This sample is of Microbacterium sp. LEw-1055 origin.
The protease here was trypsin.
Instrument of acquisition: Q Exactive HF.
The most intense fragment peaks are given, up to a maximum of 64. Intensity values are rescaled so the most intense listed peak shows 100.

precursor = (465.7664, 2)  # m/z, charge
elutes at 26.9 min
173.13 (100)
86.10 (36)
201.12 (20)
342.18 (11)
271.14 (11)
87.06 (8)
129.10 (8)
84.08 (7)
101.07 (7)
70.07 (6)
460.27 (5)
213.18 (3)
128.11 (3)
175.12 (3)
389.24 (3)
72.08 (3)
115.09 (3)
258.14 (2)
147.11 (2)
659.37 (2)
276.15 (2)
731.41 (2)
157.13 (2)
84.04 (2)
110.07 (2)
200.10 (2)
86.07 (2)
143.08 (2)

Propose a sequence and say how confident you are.
SLAAQAIEK, 99%

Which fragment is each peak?
m/z 147.11: y1 +K
m/z 276.15: y2 +E
m/z 389.24: y3 +I
m/z 460.27: y4 +A
m/z 659.37: y6 +AQ
m/z 201.12: b2 +SL
m/z 129.10: y1-H2O
m/z 258.14: y2-H2O
m/z 173.13: a2
m/z 115.09: internal AA-CO
m/z 143.08: internal AA
m/z 200.10: internal AQ
m/z 271.14: internal AAQ
m/z 342.18: internal AAQA
m/z 84.04: imm E-H2O
m/z 84.08: imm K-NH3
m/z 86.10: imm L/I
m/z 101.07: imm Q

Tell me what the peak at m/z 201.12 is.
The annotation at m/z 201.12 is b2, which stands for the first 2 residues (SL), charge 1+.

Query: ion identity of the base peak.
Peak at m/z 173.13, assigned a2: the first 2 residues (SL), charge 1+, minus CO.

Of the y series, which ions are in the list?
y1, y2, y3, y4 and y6.